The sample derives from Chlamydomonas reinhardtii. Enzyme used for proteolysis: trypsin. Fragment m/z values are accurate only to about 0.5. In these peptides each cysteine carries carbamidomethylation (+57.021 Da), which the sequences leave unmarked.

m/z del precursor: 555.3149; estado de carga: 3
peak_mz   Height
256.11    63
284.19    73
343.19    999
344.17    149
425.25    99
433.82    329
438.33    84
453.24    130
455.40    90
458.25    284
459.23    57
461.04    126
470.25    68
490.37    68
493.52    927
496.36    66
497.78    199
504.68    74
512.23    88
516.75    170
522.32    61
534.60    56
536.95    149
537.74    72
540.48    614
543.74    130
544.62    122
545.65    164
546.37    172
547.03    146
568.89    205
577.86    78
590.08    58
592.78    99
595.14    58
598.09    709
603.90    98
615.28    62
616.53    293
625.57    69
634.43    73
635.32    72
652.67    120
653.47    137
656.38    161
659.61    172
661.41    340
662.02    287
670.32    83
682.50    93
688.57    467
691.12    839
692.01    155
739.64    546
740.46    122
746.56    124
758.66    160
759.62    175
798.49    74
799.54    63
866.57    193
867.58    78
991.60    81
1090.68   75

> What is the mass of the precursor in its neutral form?
Take the m/z, subtract 1.00728, multiply what remains by 3, and you get 1662.923 Da.

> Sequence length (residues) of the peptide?
Residue count: 14.

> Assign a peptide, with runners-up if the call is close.
WPWSLKPLVVDPAR
Reliability: 0.99

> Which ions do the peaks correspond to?
256.11 [a_2]; 284.19 [b_2]; 343.19 [y_3]; 433.82 [y_8++]; 458.25 [y_4]; 459.23 [y_4 isotope]; 470.25 [b_3]; 493.52 [y_13+++]; 497.78 [y_9++]; 504.68 [b_8++]; 598.09 [y_11++]; 603.90 [b_10++]; 656.38 [y_6]; 661.41 [b_11++]; 670.32 [b_5]; 691.12 [y_12++]; 739.64 [y_13++]; 798.49 [b_6]; 866.57 [y_8]; 867.58 [y_8 isotope]

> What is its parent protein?
U3 small nucleolar RNA-associated protein 22 (CHLRE_07g332800v5, A0A2K3DK03), residues 1089 to 1102.

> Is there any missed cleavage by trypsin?
It has none.

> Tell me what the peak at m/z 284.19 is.
The ion b_2 gives the peak at m/z 284.19; it corresponds to the first 2 residues (WP), charge 1+.